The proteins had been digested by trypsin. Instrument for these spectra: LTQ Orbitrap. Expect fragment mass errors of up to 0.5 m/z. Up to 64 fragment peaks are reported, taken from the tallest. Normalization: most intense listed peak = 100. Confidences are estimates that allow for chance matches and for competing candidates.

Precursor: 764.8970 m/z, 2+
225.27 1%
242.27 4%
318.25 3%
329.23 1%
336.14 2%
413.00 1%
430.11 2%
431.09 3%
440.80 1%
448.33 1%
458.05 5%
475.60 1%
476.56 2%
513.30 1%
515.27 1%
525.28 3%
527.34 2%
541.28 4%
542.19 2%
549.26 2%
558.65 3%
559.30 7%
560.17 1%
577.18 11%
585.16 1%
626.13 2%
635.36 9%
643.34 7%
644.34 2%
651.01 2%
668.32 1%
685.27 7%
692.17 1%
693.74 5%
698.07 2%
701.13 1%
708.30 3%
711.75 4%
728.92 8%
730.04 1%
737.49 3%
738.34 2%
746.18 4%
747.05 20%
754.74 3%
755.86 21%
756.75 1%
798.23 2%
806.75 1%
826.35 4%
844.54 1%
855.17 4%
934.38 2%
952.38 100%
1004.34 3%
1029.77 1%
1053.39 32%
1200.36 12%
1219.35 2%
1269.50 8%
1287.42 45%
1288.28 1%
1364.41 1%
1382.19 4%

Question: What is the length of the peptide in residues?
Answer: It has 13 residues.

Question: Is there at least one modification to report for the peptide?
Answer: Yes, the peptide has carbamidomethylation on C9.

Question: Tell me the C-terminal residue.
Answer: It is lysine (K).

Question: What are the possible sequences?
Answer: LQSFTPGLC(cam)SQYK - near certain, 99%

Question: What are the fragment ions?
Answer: b(2) 242.27 | b(4)-H2O 458.05 | y(8)++ 476.56 | y(4) 525.28 | a(5) 549.26 | b(5)-H2O 559.30 | b(5) 577.18 | y(11)-H2O++ 635.36 | y(5) 685.27 | y(12)++ 708.30 | p-H2O++ 755.86 | y(6) 798.23 | b(8)-H2O 826.35 | y(7) 855.17 | y(8) 952.38 | b(9) 1004.34 | y(9) 1053.39 | y(10) 1200.36 | b(11) 1219.35 | y(11)-H2O 1269.50 | y(11) 1287.42 | y(11) isotope 1288.28

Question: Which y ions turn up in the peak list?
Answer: y4, y5, y6, y7, y8, y9, y10, y11 and y12.

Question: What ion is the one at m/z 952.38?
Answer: m/z 952.38 is y(8): the last 8 residues (PGLCSQYK), charge 1+.

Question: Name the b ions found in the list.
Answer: b2, b5, b9 and b11.